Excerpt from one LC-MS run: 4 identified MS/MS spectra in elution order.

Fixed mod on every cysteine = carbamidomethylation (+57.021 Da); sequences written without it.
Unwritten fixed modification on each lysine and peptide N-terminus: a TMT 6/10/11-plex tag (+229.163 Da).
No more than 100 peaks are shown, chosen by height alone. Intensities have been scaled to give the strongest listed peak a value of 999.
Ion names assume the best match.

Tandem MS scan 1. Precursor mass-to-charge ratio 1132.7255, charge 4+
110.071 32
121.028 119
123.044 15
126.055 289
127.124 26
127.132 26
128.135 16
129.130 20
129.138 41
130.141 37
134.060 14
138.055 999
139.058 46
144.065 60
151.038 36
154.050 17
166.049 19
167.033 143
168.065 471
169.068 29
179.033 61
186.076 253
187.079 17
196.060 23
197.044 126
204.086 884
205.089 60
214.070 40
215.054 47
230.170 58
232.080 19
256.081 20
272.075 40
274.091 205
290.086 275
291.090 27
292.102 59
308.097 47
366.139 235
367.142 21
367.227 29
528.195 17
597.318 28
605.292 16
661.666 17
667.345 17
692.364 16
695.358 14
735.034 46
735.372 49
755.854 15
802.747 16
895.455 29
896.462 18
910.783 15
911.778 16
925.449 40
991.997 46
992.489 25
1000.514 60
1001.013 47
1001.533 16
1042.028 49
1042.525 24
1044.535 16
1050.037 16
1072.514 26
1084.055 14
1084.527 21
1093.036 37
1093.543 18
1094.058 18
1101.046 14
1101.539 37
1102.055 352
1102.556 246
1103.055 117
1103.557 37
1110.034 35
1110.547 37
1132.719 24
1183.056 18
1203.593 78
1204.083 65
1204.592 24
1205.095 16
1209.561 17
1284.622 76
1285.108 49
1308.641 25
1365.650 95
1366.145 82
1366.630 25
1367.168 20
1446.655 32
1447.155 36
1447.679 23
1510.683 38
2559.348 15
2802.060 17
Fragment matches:
367.227 → b1 +H
597.318 → b3 +TE
925.449 → b6 +QAE
1072.514 → b7 +F
1209.561 → b8 +H
605.292 → b8++
1308.641 → b9 +V
1510.683 → b11 +SD
755.854 → b11++
138.055 → HexNAc fragment oxonium
144.065 → HexNAc fragment oxonium
168.065 → HexNAc-2H2O oxonium
186.076 → HexNAc-H2O oxonium
204.086 → HexNAc oxonium
274.091 → NeuAc-H2O oxonium
290.086 → NeuGc-H2O oxonium
292.102 → NeuAc oxonium
308.097 → NeuGc oxonium
366.139 → HexHexNAc oxonium
528.195 → Hex2HexNAc oxonium
667.345 → Y0+++
735.034 → Y1+++
1000.514 → Y0++
1102.055 → Y1++
1203.593 → Y2++
1284.622 → Y3++
1365.650 → Y4++
1446.655 → Y5++
1132.719 → prec++++
110.071 → immonium H
230.170 → tag ion
127.124 → tag reporter
127.132 → tag reporter
128.135 → tag reporter
129.130 → tag reporter
129.138 → tag reporter
130.141 → tag reporter
139.058 → HexNAc fragment oxonium isotope
169.068 → HexNAc-2H2O oxonium isotope
187.079 → HexNAc-H2O oxonium isotope
205.089 → HexNAc oxonium isotope
291.090 → NeuGc-H2O oxonium isotope
367.142 → HexHexNAc oxonium isotope
735.372 → Y1+++ isotope
1001.013 → Y0++ isotope
1102.556 → Y1++ isotope
1103.055 → Y1++ 2nd isotope
1103.557 → Y1++ 3rd isotope
1366.145 → Y4++ isotope
1447.155 → Y5++ isotope
Best hit: HTEQAEFHVSDN[Glycan:HexNAc4Hex5NeuAc1NeuGc2]K, probability 90%
Modifications: an N-glycan of composition HexNAc4Hex5NeuAc1NeuGc2 on N12
Molecular formula: C176[13C]8H289N29[15N]2O99
Monoisotopic mass: 4526.8742 Da
Matched intensity: 75%
Order taken from the database: T2-E3, Q4-E6, S10-D11, N12-K13

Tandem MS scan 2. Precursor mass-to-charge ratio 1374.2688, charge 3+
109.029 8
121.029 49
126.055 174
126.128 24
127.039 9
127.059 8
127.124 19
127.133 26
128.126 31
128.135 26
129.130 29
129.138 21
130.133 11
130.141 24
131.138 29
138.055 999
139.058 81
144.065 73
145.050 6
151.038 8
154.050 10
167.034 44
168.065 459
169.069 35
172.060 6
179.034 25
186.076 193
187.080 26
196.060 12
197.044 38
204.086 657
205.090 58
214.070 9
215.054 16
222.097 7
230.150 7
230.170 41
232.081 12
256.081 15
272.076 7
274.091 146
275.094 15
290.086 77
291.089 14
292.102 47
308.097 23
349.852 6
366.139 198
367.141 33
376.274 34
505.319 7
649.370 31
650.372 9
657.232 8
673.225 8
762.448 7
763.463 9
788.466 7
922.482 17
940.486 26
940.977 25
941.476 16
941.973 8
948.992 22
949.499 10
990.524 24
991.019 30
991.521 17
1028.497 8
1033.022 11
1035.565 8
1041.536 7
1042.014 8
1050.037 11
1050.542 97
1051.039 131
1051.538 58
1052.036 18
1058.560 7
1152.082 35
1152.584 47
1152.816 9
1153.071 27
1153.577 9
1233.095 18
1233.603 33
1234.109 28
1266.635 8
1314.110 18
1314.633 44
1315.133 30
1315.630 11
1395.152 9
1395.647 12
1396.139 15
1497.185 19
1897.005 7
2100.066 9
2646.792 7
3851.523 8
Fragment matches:
376.274 → y1 +K
649.370 → y4 +GSE
922.482 → y6 +CI
138.055 → HexNAc fragment oxonium
144.065 → HexNAc fragment oxonium
168.065 → HexNAc-2H2O oxonium
186.076 → HexNAc-H2O oxonium
204.086 → HexNAc oxonium
366.139 → HexHexNAc oxonium
948.992 → Y0++
1050.542 → Y1++
1152.082 → Y2++
1233.095 → Y3++
1314.110 → Y4++
230.170 → tag ion
126.128 → tag reporter
127.124 → tag reporter
127.133 → tag reporter
128.126 → tag reporter
128.135 → tag reporter
129.130 → tag reporter
129.138 → tag reporter
130.133 → tag reporter
130.141 → tag reporter
131.138 → tag reporter
139.058 → HexNAc fragment oxonium isotope
169.069 → HexNAc-2H2O oxonium isotope
187.080 → HexNAc-H2O oxonium isotope
205.090 → HexNAc oxonium isotope
367.141 → HexHexNAc oxonium isotope
650.372 → y4 isotope
949.499 → Y0++ isotope
1051.039 → Y1++ isotope
1051.538 → Y1++ 2nd isotope
1052.036 → Y1++ 3rd isotope
1152.584 → Y2++ isotope
1233.603 → Y3++ isotope
1234.109 → Y3++ 2nd isotope
Best hit: NSSLCALCIGSEK plus an N-glycan near 2223 Da; its composition is open, taking the precursor as the M+1 isotope peak, probability 90%

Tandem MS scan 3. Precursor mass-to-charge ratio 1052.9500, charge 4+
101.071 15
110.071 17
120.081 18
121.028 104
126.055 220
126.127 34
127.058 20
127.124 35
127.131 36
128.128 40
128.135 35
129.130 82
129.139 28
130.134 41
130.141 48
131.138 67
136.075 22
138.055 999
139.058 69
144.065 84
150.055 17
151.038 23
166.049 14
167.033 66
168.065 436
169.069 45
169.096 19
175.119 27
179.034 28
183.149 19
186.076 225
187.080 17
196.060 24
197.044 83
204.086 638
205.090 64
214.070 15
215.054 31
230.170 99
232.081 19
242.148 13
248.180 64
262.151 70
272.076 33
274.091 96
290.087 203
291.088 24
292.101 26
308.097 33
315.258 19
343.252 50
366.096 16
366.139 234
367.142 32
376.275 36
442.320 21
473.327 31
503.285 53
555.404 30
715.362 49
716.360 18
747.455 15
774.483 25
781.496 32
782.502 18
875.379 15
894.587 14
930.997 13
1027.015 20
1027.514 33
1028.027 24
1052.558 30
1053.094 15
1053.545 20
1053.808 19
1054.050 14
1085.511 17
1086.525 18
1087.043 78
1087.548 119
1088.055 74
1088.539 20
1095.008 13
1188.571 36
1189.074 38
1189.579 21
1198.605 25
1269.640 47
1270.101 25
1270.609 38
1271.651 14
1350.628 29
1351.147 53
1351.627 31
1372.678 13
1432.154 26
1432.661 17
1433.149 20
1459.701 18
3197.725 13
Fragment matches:
175.119 → y1 +R
262.151 → y2 +S
343.252 → b1 +L
503.285 → b2 +C
715.362 → b4 +PD
875.379 → b5 +C
1085.511 → b7 +PL
1198.605 → b8 +L
1269.640 → b9 +A
315.258 → a1
138.055 → HexNAc fragment oxonium
144.065 → HexNAc fragment oxonium
168.065 → HexNAc-2H2O oxonium
186.076 → HexNAc-H2O oxonium
204.086 → HexNAc oxonium
366.139 → HexHexNAc oxonium
1087.043 → Y1++
1188.571 → Y2++
1350.628 → Y4++
169.096 → internal AP
230.170 → tag ion
126.127 → tag reporter
127.124 → tag reporter
127.131 → tag reporter
128.128 → tag reporter
128.135 → tag reporter
129.130 → tag reporter
129.139 → tag reporter
130.134 → tag reporter
130.141 → tag reporter
131.138 → tag reporter
139.058 → HexNAc fragment oxonium isotope
169.069 → HexNAc-2H2O oxonium isotope
187.080 → HexNAc-H2O oxonium isotope
205.090 → HexNAc oxonium isotope
367.142 → HexHexNAc oxonium isotope
716.360 → b4 isotope
1087.548 → Y1++ isotope
1088.055 → Y1++ 2nd isotope
1189.074 → Y2++ isotope
1189.579 → Y2++ 2nd isotope
Best hit: LCPDCPLLAPLNDSR carrying about 2239 Da of N-glycan of unsettled composition, probability 90%

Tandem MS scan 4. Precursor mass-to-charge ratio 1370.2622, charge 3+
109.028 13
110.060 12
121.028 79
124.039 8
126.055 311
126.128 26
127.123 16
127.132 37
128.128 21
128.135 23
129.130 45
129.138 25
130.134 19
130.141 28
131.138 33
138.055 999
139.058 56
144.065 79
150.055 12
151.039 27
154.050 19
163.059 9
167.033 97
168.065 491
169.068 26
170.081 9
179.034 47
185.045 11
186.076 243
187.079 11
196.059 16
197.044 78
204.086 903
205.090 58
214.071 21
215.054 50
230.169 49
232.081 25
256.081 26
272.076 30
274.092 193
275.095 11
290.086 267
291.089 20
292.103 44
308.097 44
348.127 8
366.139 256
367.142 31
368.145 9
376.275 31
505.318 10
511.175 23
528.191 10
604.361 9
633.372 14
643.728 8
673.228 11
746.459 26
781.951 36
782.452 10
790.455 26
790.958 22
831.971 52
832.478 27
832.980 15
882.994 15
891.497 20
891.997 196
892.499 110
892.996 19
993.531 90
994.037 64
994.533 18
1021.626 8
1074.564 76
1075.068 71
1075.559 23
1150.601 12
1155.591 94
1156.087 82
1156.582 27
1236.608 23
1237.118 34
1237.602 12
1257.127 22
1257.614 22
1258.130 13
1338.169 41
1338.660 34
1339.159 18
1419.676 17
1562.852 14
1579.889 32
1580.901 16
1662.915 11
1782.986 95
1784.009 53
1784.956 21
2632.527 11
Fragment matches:
376.275 → y1 +K
505.318 → y2 +E
633.372 → y3 +Q
746.459 → y4 +I
138.055 → HexNAc fragment oxonium
144.065 → HexNAc fragment oxonium
168.065 → HexNAc-2H2O oxonium
186.076 → HexNAc-H2O oxonium
204.086 → HexNAc oxonium
274.092 → NeuAc-H2O oxonium
290.086 → NeuGc-H2O oxonium
292.103 → NeuAc oxonium
308.097 → NeuGc oxonium
366.139 → HexHexNAc oxonium
790.455 → Y0++
891.997 → Y1++
993.531 → Y2++
1074.564 → Y3++
1155.591 → Y4++
1236.608 → Y5++
1579.889 → Y0
1782.986 → Y1
230.169 → tag ion
126.128 → tag reporter
127.123 → tag reporter
127.132 → tag reporter
128.128 → tag reporter
128.135 → tag reporter
129.130 → tag reporter
129.138 → tag reporter
130.134 → tag reporter
130.141 → tag reporter
131.138 → tag reporter
139.058 → HexNAc fragment oxonium isotope
169.068 → HexNAc-2H2O oxonium isotope
187.079 → HexNAc-H2O oxonium isotope
205.090 → HexNAc oxonium isotope
275.095 → NeuAc-H2O oxonium isotope
291.089 → NeuGc-H2O oxonium isotope
367.142 → HexHexNAc oxonium isotope
368.145 → HexHexNAc oxonium 2nd isotope
790.958 → Y0++ isotope
892.499 → Y1++ isotope
892.996 → Y1++ 2nd isotope
994.037 → Y2++ isotope
994.533 → Y2++ 2nd isotope
1075.068 → Y3++ isotope
1156.087 → Y4++ isotope
1156.582 → Y4++ 2nd isotope
1237.118 → Y5++ isotope
1580.901 → Y0 isotope
Best hit: FN[Glycan:HexNAc4Hex5NeuAc1NeuGc2]LTEIQEK selected as M+1, probability 90%
Modifications: an N-glycan of composition HexNAc4Hex5NeuAc1NeuGc2 on N2
Molecular formula: C161[13C]8H273N21[15N]2O92
Monoisotopic mass: 4106.7600 Da
Matched intensity: 78%
Order taken from the database: F1-E5

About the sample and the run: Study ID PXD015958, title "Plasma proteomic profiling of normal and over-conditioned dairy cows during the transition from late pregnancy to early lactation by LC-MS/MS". Sample source (organism): Bos taurus. Conditions of this sample: strain: Holstein; material: blood plasma. The digest was prepared with trypsin. Analysis was carried out on Q Exactive Plus.